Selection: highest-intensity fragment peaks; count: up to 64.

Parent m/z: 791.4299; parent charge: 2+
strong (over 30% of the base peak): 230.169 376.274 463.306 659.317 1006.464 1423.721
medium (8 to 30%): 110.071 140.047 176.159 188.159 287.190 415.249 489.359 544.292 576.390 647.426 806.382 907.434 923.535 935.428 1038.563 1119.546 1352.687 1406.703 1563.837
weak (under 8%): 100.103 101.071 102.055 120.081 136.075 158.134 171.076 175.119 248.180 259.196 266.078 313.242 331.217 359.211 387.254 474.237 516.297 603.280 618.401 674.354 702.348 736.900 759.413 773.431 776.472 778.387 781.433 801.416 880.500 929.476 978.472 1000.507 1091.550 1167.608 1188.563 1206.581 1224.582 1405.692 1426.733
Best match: [TMT6plex]-GQEDFEAISK[TMT6plex] [0.99]
Molecular formula: C64[13C]8H114N14[15N]2O23 | Theoretical neutral mass: 1580.8452 Da | Matched intensity: 69% | Neutral mass: 1580.845 Da | Residues whose order the peaks leave open: none
Identified fragments:
ion	m/z
immonium Q	101.071
immonium E	102.055
immonium F	120.081
intact tag	230.169
a1	259.196
b1	287.190
y1	376.274
a2	387.254
b2	415.249
y2	463.306
a3	516.297
b3	544.292
y3	576.390
y4	647.426
b4	659.317
y5	776.472
a5	778.387
b5	806.382
a6	907.434
y6	923.535
b6	935.428
a7	978.472
b7	1006.464
y7	1038.563
a8	1091.550
b8	1119.546
y8	1167.608
b9-18	1188.563
b9	1206.581

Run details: The biological source of the sample is Nematostella vectensis. Sample conditions: material: decellularized mesoglea (extracellular matrix). Proteolysis: trypsin. Instrument for these spectra: Q Exactive.